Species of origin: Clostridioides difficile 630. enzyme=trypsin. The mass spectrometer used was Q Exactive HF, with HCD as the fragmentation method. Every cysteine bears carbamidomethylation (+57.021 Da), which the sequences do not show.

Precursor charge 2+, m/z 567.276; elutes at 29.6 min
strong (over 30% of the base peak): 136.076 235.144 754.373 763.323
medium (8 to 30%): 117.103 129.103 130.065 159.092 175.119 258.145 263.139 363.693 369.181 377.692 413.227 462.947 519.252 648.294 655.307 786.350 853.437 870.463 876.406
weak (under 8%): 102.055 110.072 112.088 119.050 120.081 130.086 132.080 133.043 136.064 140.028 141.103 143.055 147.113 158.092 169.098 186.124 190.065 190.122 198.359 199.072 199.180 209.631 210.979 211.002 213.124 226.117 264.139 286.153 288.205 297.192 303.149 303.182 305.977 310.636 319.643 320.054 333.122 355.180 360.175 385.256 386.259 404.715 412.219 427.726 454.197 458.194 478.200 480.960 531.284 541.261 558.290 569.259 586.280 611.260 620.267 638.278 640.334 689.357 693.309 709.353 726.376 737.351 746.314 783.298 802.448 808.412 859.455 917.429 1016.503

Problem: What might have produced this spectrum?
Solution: SGLIDESEQR
Estimated probability: 0.99
Next best: none close

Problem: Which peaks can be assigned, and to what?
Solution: {"imm E": 102.055, "imm R-17": 112.088, "y1-17": 158.092, "y1": 175.119, "b3": 258.145, "y2-17": 286.153, "y4": 519.252, "y5": 648.294, "y6": 763.323, "y7": 876.406}

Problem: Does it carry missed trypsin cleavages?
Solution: No, none.

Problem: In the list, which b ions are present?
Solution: b3.

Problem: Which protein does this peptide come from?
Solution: Membrane protein (CD630_28580, Q183U2), residues 195 to 204.

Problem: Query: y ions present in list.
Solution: y1, y4, y5, y6 and y7.